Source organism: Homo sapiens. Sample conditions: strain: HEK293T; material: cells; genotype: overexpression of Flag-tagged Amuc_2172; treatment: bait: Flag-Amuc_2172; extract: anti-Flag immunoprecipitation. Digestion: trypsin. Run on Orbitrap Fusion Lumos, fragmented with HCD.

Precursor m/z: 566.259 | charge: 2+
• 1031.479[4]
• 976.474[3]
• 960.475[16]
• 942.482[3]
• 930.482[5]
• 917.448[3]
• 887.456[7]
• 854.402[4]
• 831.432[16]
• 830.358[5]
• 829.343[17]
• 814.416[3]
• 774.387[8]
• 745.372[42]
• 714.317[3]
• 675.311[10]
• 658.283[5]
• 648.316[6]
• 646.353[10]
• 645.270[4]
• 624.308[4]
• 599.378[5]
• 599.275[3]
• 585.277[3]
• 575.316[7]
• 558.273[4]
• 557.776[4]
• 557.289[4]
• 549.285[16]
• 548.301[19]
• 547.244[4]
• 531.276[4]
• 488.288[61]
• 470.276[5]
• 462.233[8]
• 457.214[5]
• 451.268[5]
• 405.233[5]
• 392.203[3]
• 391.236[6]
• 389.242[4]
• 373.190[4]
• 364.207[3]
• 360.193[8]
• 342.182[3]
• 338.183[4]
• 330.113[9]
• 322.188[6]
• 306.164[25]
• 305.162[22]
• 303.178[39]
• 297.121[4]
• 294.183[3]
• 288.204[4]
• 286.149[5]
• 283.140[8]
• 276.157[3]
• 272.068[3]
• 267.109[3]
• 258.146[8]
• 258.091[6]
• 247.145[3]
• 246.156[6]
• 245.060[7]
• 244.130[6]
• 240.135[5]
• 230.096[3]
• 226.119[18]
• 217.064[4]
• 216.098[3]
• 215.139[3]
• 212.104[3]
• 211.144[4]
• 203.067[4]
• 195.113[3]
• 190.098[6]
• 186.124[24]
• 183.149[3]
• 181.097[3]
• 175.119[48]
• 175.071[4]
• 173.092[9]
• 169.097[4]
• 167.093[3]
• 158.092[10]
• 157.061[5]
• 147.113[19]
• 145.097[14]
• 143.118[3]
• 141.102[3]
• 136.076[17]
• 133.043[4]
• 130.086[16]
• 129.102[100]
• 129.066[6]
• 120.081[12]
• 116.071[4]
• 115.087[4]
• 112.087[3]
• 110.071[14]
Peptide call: M(+15.99)D(-18.01)LVQEDQR 0.90
Mods: oxidation on M1 and dehydration on D2; Molecular formula: C45H74N14O18S; Calculated mass: 1130.5026 Da; Matched intensity: 19%; Cleavages seen: 7 of 8; Order not fixed by the main ion series: M1-D2
Assigned peaks: [(112.087, "imm R-NH3"), (158.092, "y1-NH3"), (175.119, "y1"), (217.064, "a2"), (245.060, "b2"), (286.149, "y2-NH3"), (303.178, "y2"), (457.214, "b4"), (547.244, "y4"), (585.277, "b5"), (658.283, "y5-NH3"), (675.311, "y5"), (714.317, "b6"), (774.387, "y6"), (829.343, "b7"), (887.456, "y7")]